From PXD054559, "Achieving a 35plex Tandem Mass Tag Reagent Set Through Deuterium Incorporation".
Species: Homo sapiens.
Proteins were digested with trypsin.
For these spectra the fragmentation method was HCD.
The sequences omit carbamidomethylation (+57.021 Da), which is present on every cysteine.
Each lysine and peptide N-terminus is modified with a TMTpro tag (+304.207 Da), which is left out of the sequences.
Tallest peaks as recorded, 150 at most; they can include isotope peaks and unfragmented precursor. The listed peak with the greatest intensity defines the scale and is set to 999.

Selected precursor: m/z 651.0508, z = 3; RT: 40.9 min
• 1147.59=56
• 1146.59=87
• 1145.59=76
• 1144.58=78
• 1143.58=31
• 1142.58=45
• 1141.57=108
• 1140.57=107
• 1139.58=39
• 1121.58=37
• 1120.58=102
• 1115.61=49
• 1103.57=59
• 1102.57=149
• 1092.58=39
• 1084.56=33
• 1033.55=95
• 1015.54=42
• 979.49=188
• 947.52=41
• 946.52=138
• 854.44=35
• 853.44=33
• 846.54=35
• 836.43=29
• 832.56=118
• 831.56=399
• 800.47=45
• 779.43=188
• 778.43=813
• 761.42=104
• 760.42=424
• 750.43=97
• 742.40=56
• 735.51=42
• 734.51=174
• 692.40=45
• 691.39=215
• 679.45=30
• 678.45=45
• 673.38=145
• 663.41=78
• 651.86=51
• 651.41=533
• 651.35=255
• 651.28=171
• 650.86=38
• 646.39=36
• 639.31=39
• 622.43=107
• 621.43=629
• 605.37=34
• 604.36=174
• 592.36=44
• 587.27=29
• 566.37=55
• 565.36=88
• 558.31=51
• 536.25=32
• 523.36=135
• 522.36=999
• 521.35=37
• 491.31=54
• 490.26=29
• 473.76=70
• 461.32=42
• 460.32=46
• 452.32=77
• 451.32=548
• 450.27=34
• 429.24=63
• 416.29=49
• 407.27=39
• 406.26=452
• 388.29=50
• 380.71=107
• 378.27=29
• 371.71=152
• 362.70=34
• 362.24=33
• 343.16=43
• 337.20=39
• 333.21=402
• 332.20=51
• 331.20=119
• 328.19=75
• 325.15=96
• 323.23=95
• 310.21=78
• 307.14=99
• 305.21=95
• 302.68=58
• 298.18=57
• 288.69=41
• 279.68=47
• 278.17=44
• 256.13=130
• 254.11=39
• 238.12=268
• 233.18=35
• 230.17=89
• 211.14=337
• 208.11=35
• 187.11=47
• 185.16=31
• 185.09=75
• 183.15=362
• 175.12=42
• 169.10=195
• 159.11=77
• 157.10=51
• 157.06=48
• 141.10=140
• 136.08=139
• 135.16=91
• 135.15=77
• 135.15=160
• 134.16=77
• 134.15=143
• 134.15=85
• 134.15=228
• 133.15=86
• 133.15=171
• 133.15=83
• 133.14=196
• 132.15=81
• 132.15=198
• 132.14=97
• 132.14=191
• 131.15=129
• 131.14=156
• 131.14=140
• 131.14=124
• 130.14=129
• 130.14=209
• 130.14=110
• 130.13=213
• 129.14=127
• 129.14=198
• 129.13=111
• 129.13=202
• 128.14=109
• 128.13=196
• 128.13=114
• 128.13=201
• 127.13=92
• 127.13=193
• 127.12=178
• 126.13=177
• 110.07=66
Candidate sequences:
#1 TPTSSPASSPLVAK (99%)
Mass error: +1.2 ppm | Bond coverage: 11 of 13 | Source protein: Ribosomal RNA processing protein 1 homolog B (RRP1B, Q14684) | Protein's organism: Homo sapiens | Observed mass: 1950.131 Da
Ion assignments: {"522.36": "y2", "778.43": "b5", "621.43": "y3", "451.32": "y1", "406.26": "b1", "760.42": "b5-H2O", "831.56": "y5", "183.15": "int PL-CO", "211.14": "int PL", "238.12": "int SPA-H2O", "134.15": "reporter", "691.39": "b4", "130.13": "reporter", "130.14": "reporter", "129.13": "reporter", "128.13": "reporter", "132.15": "reporter", "129.14": "reporter", "133.14": "reporter", "128.13": "reporter", "169.10": "int PA", "127.13": "reporter", "132.14": "reporter", "779.43": "b5 isotope", "127.12": "reporter", "126.13": "reporter", "604.36": "b3", "734.51": "y4", "133.15": "reporter", "135.15": "reporter", "131.14": "reporter", "1102.57": "b9-H2O", "673.38": "b4-H2O", "134.15": "reporter", "141.10": "int PA-CO", "131.14": "reporter", "946.52": "b7", "523.36": "y2 isotope", "256.13": "int SPA", "131.15": "reporter", "130.14": "reporter", "129.14": "reporter", "131.14": "reporter", "832.56": "y5 isotope", "128.13": "reporter", "129.13": "reporter", "130.14": "reporter", "128.14": "reporter", "622.43": "y3 isotope", "761.42": "b5-H2O isotope", "1120.58": "b9", "750.43": "a5", "132.14": "reporter", "305.21": "whole tag", "1033.55": "b8", "127.13": "reporter", "135.16": "reporter", "133.15": "reporter", "134.15": "reporter", "133.15": "reporter", "132.15": "reporter", "310.21": "int PLV", "134.16": "reporter", "452.32": "y1 isotope", "135.15": "reporter", "185.09": "int SP", "1103.57": "b9-H2O isotope", "298.18": "int SPL", "157.10": "int SP-CO", "416.29": "y5++", "692.40": "b4 isotope", "343.16": "int SSPA", "1015.54": "b8-H2O", "735.51": "y4 isotope", "947.52": "b7 isotope", "407.27": "b1 isotope", "1092.58": "a9", "1121.58": "b9 isotope", "605.37": "b3 isotope", "378.27": "a1"}